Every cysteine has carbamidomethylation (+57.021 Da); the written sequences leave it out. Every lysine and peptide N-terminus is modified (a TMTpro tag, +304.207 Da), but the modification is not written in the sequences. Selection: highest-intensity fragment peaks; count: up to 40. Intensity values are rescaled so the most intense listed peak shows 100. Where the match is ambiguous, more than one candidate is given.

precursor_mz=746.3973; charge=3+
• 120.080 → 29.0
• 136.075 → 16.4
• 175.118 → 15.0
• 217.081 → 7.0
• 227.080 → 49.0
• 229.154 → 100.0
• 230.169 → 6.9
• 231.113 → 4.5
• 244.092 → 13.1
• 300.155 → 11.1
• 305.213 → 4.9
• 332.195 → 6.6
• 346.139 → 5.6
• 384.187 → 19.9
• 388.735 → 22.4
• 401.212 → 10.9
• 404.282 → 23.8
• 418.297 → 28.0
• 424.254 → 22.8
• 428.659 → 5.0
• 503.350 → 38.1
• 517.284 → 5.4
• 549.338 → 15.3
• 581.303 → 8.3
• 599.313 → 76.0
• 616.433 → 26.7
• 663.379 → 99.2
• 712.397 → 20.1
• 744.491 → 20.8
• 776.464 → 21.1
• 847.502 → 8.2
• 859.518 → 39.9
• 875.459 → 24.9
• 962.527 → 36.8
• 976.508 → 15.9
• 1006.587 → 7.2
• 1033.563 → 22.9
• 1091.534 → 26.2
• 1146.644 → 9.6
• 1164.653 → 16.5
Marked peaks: immonium Y 136.075, y1 175.118, DT internal 217.081, LAD internal 300.155, intact tag 305.213, y3-NH3 384.187, y3 401.212, b1 418.297, b2 549.338, y5-H2O 581.303, y5 599.313, b3 663.379, y6 712.397, b4 776.464, b5 847.502, y7 875.459, b6 962.527, y8 976.508, b7 1033.563, y9 1091.534, b8 1146.644
Call: IMNLADALDTYIPTPER - secure
Modifications: only the fixed ones
Chemical formula: C93[13C]7H162N22[15N]2O31S
Mass error: -1.5 ppm
Intensity explained: 53%
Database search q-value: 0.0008
Cleavage: one end was not made by the enzyme

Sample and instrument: Digestion protease: trypsin. Tandem mass spectra were obtained on Orbitrap Exploris 480. The peak lists were processed by MaxQuant, which moves fragments of known charge to their 1+ m/z.